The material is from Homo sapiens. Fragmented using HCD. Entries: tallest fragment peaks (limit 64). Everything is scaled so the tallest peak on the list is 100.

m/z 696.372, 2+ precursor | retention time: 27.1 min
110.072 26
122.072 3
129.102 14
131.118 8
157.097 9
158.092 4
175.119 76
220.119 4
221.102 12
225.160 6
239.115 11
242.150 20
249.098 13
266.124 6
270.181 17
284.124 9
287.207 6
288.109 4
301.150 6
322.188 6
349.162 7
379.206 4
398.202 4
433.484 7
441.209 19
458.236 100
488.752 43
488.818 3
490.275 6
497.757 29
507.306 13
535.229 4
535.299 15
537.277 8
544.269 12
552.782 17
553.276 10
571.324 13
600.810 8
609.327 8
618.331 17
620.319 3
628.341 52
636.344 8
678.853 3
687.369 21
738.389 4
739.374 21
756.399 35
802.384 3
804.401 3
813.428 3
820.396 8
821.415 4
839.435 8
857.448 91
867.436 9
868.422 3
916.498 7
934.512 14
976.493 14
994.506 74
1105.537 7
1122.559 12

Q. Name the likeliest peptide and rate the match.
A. GVLQHTQGLPADR (confident, 99%)

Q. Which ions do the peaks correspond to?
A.
110.072 → imm H
129.102 → a2
157.097 → b2
158.092 → y1-NH3
175.119 → y1
221.102 → int HT-H2O
239.115 → int HT
242.150 → int LQ
266.124 → int QH
270.181 → b3
284.124 → int PAD
379.206 → int LQH
441.209 → y4-NH3
458.236 → y4
488.752 → y9-H2O++
497.757 → y9++
507.306 → a5
535.299 → b5
552.782 → y10-H2O++
553.276 → y10-NH3++
571.324 → y5
600.810 → b12-NH3++
618.331 → y11++
628.341 → y6
636.344 → b6
687.369 → p-H2O++
738.389 → y7-H2O
739.374 → y7-NH3
756.399 → y7
804.401 → b8-NH3
839.435 → y8-H2O
857.448 → y8
916.498 → b9-H2O
934.512 → b9
976.493 → y9-H2O
994.506 → y9
1105.537 → y10-NH3
1122.559 → y10

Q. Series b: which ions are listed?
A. b2, b3, b5, b6 and b9.

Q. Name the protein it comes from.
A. Thyroid receptor-interacting protein 6 (TRIP6, Q15654), residues 73 to 85.

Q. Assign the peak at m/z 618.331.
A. m/z 618.331, ion y11++, the last 11 residues (LQHTQGLPADR), charge 2+.